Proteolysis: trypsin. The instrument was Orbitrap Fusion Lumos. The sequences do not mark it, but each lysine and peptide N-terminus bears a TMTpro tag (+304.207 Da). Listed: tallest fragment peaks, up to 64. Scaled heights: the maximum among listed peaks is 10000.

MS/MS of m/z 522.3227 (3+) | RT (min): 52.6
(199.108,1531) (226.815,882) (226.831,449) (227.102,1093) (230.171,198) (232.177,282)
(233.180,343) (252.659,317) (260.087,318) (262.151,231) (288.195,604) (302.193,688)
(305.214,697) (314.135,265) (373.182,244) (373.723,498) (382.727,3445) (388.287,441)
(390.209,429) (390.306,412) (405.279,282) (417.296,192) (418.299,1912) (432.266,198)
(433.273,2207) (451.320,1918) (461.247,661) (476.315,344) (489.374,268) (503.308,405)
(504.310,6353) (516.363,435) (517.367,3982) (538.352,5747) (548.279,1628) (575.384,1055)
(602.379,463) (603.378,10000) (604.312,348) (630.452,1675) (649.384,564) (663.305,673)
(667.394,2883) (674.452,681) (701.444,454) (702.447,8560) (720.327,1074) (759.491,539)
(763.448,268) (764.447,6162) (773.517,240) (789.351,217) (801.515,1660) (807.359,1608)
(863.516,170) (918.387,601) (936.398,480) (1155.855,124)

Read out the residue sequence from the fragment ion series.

The neutral mass is 1563.946 Da for the 3+ precursor at m/z 522.3227.

y ladder, starting at 19.018 for water plus a proton, read from the C-terminus:
y1 451.320: +432.302 = K(+304.21)
y2 538.352: +87.032 = S
y3 667.394: +129.042 = E
y4 764.447: +97.053 = P
y5 863.516: +99.069 = V
End of the y ladder to MH+: 701.44 = an unassigned stretch

b ions: N-terminus first, starting mass one proton (1.007):
b1 433.273: +432.266 = Q with the terminal +304.21
b2 504.310: +71.037 = A
b3 603.378: +99.068 = V
b4 702.447: +99.069 = V
b5 801.515: +99.068 = V

The match is the peptide QAVVVPESK. Its calculated mass is 1563.948 Da.

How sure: 99%
Fragment assignments: 603.378 (b3), 702.447 (b4), 504.310 (b2), 764.447 (y4), 538.352 (y2), 382.727 (y4++), 667.394 (y3), 433.273 (b1), 451.320 (y1), 801.515 (b5), 199.108 (int(PE-CO)), 227.102 (int(PE)), 575.384 (a3), 305.214 (intact tag), 674.452 (a4), 649.384 (y3-H2O), 373.723 (y4-H2O++), 476.315 (a2), 405.279 (a1), 314.135 (int(PES)), 773.517 (a5), 432.266 (y5++), 863.516 (y5)
Likely interfering peptide: LVIESGDSAQSR/3 at m/z 522.62, with 262.151 (y2), 390.209 (y3), 461.247 (y4), 517.367 (b2), 548.279 (y5), 630.452 (b3), 663.305 (y6), 720.327 (y7), 759.491 (b4), 807.359 (y8), 936.398 (y9)